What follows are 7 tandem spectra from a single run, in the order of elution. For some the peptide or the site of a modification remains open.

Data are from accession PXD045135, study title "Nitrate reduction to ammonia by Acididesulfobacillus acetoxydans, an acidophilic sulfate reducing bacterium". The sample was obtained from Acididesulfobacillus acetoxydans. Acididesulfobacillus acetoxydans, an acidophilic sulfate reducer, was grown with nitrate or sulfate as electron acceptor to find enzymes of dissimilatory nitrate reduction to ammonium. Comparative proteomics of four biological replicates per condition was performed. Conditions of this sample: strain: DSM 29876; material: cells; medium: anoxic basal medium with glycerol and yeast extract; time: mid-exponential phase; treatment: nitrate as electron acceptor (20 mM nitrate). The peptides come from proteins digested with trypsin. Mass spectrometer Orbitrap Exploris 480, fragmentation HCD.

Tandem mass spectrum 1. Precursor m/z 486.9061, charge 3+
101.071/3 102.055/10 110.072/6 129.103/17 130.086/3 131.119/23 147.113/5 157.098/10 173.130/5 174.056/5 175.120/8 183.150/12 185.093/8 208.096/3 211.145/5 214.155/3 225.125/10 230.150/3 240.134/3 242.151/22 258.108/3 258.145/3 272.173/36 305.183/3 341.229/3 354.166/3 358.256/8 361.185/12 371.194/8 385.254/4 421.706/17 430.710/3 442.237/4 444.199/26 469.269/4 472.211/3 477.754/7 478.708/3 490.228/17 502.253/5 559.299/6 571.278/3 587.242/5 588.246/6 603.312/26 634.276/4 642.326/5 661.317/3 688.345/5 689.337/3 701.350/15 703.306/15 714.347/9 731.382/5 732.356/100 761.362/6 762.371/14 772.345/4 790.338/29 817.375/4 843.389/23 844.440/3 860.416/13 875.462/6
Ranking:
#1 RIAW[Dioxidation]EEAEHASK	0.40
#2 something unlisted	0.60
Peak identities: y1-H2O+ at 129.10; imm E at 102.06; b4+ at 559.30; imm H at 110.07; y6+ at 642.33; b5+ at 688.35; y1+ at 147.11; b6+ at 817.38; y4+ at 442.24; b3+ at 341.23; y5+ at 571.28; y3+ at 305.18; y1-NH3+ at 130.09

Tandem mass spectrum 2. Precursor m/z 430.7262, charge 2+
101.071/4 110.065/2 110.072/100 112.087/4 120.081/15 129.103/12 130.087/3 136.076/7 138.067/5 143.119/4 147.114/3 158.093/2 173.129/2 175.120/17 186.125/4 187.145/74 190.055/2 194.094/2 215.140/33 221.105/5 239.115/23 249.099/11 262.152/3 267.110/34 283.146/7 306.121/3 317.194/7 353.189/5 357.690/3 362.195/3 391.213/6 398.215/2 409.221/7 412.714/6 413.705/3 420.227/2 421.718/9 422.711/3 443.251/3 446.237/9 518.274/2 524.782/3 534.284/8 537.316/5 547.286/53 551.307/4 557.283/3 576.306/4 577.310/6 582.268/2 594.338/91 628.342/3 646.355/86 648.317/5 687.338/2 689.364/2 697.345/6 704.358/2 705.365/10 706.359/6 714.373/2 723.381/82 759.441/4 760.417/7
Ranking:
#1 HEGKFSR	0.99
Peak identities: imm H at 110.07; y5+ at 594.34; y6+ at 723.38; b2+ at 267.11; a2+ at 239.12; y1+ at 175.12; imm F at 120.08; b2-H2O+ at 249.10; y6-H2O+ at 705.37; parent-H2O++ at 421.72; y3+ at 409.22; y6-NH3+ at 706.36; y5-NH3+ at 577.31; y3-H2O+ at 391.21; y4+ at 537.32; y6-H2O++ at 353.19; int GK at 186.13; imm R-NH3 at 112.09; y2+ at 262.15; y6++ at 362.20; b3-H2O+ at 306.12; b5-NH3+ at 582.27; y1-NH3+ at 158.09; int GKFS at 420.23

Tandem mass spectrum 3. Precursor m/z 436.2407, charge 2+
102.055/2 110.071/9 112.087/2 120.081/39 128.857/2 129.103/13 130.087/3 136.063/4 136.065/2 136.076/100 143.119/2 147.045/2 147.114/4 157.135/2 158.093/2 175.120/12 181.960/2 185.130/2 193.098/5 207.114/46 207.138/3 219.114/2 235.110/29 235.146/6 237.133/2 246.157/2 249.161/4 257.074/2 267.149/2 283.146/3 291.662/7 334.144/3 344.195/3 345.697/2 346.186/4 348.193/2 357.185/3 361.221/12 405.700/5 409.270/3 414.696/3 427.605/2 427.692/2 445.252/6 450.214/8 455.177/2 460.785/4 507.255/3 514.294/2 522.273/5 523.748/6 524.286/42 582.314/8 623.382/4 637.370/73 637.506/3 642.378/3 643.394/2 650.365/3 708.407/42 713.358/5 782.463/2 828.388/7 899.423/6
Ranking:
#1 YALYSVR	0.98
Peak identities: imm Y at 136.08; y5+ at 637.37; a2+ at 207.11; y4+ at 524.29; y6+ at 708.41; b2+ at 235.11; y1+ at 175.12; y3+ at 361.22; y4-NH3+ at 507.26; y3-NH3+ at 344.20; b3+ at 348.19; y1-NH3+ at 158.09; int AL-CO at 157.14; int AL at 185.13; imm R-NH3 at 112.09

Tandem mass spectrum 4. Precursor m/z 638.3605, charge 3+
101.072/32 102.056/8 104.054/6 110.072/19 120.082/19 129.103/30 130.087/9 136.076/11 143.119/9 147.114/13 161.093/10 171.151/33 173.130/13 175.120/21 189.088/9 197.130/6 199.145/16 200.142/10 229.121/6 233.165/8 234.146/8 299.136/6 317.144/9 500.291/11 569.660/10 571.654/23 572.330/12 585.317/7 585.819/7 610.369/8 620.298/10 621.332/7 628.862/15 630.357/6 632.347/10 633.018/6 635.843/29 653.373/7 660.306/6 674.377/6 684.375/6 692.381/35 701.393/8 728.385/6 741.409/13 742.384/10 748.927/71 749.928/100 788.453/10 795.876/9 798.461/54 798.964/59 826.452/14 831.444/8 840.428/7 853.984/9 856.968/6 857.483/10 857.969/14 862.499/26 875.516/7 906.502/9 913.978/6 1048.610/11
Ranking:
#1 TSQVLLTQEELPERIR isolated at M+1	0.90
Peak identities: y12++ at 748.93; y13++ isotope at 798.96; y13++ at 798.46; y11++ at 692.38; imm Q at 101.07; y10++ at 635.84; y14++ at 862.50; y1+ at 175.12; parent-NH3+++ at 632.35; a2+ at 161.09; y14-NH3++ at 853.98; b3+ at 317.14; b2+ at 189.09; imm E at 102.06; y9++ isotope at 585.82; y9++ at 585.32; y5-NH3+ at 653.37; b3-H2O+ at 299.14

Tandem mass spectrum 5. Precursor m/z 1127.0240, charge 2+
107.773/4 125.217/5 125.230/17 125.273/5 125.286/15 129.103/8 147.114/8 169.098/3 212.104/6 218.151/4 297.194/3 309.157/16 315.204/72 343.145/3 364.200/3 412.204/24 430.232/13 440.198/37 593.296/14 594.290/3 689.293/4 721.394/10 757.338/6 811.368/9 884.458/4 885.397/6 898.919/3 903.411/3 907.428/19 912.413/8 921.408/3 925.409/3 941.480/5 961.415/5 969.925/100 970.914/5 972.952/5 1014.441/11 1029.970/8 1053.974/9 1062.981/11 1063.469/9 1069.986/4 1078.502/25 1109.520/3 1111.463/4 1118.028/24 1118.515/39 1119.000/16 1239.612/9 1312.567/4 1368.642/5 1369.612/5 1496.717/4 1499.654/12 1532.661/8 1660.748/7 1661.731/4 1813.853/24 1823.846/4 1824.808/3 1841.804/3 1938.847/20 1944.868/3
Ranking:
#1 PPNMPGYQENPSGYKYDPAK	0.99
Peak identities: b17++ at 969.93; y3+ at 315.20; parent-NH3++ at 1118.52; b4+ at 440.20; y19++ at 1078.50; y16+ at 1813.85; a4+ at 412.20; parent-H2O++ at 1118.03; b17+ at 1938.85; y16++ at 907.43; b3+ at 309.16; y5+ at 593.30; y4+ at 430.23; b9+ at 1014.44; y6+ at 721.39; y11+ at 1239.61; b19++ at 1053.97; y18++ at 1029.97; b14+ at 1532.66; y1-H2O+ at 129.10; b16++ at 912.41; y1+ at 147.11; b15+ at 1660.75; b8+ at 885.40; int PN at 212.10; b7+ at 757.34; y8+ at 941.48; y17++ at 972.95; y12+ at 1368.64; b17-NH3++ at 961.42; y2+ at 218.15; b10-NH3+ at 1111.46; int PGYQEN at 689.29; b12+ at 1312.57; y19-NH3++ at 1069.99; y7+ at 884.46; y13+ at 1496.72; int PA at 169.10; y16-NH3++ at 898.92; y3-H2O+ at 297.19; int PNM at 343.15; y17+ at 1944.87; b16-H2O++ at 903.41

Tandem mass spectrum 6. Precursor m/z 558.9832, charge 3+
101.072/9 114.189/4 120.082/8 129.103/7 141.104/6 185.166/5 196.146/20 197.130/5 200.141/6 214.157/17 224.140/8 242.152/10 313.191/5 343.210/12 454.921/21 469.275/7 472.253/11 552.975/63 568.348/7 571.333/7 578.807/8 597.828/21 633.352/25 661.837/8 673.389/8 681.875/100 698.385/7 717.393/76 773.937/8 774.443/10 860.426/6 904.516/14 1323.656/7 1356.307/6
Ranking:
#1 QLAPAIVLFEVEAPR and a sodium ion in place of a proton (+21.982 Da), position not fixed by the fragments	0.90
Peak identities: y12++ at 681.88; y13++ at 717.39; parent-H2O+++ at 552.98; y11++ at 633.35; y12+++ at 454.92; y10++ at 597.83; a2+ at 214.16; y3+ at 343.21; y4+ at 472.25; y14++ isotope at 774.44; b2+ at 242.15; a1+ at 101.07; b2-H2O+ at 224.14; y14++ at 773.94; imm F at 120.08; b3+ at 313.19

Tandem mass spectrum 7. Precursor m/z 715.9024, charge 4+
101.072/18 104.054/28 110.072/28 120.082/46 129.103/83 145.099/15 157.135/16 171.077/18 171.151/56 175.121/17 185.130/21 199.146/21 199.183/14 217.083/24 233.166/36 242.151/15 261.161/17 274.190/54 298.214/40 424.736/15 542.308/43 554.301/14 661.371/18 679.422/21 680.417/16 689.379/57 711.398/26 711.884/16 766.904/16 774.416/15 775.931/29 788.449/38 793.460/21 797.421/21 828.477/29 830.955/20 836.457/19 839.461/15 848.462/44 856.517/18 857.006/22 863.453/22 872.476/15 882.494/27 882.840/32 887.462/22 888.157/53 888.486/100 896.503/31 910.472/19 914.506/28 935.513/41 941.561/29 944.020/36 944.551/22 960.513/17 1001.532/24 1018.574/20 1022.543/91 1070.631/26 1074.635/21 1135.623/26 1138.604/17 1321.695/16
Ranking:
#1 VVAARPYAIQLQEVLAHLAQ[Deamidated]AEVDVR	0.30
#2 VVAARPYAIQ[Deamidated]LQEVLAHLAQAEVDVR	0.15
#3 VVAARPYAIQLQEVLAHLAQAEVDVR isolated at M+1	0.10
#4 VVAARPYAIQLQ[Deamidated]EVLAHLAQAEVDVR	0.10
#5 something unlisted	0.35
Peak identities under the best match: y24+++ isotope at 888.49; a2+ at 171.15; y2+ at 274.19; y24+++ at 888.16; y16++ at 896.50; b9+ at 941.56; b8+ at 828.48; y14++ at 775.93; imm H at 110.07; y13++ at 711.40; y9+ at 1001.53; b2+ at 199.15; y15-H2O++ at 830.96; imm Q at 101.07; y10+ at 1138.60; y1+ at 175.12; y17++ at 960.51; y14-H2O++ at 766.90; int VAA at 242.15